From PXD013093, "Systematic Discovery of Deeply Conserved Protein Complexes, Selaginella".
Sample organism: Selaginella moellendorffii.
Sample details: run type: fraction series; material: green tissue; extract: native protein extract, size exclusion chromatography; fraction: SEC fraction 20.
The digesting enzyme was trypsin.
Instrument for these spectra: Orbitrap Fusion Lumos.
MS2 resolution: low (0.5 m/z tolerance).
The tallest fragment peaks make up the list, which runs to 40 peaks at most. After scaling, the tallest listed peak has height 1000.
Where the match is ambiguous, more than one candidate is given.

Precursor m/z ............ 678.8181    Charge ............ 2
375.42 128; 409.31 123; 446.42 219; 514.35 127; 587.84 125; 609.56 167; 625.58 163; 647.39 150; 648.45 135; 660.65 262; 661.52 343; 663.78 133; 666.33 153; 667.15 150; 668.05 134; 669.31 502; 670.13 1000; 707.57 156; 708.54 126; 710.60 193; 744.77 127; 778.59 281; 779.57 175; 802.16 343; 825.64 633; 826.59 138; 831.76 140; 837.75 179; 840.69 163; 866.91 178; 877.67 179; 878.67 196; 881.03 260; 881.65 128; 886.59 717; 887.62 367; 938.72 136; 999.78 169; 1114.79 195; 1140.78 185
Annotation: 375.42 (y3+ +TVR), 446.42 (y4+ +A), 609.56 (y5+ +Y), 710.60 (y6+ +T), 825.64 (y7+ +D), 938.72 (y8+ +L), 1140.78 (y10+ +DS), 647.39 (b6+), 514.35 (b5-H2O+), 670.13 (prec-H2O++), 826.59 (y7+ M+1)
Plausible peptides:
  SEDSLDTYATVR (very high)
Mods: none
Molecular formula: C56H89N15O24
Theoretical neutral mass: 1355.6205 Da
Precursor error: +0.9 ppm
Bonds covered: 7 of 11
From protein: C2 domain-containing protein (SELMODRAFT_442595, D8RU95)
Position in protein: 22-33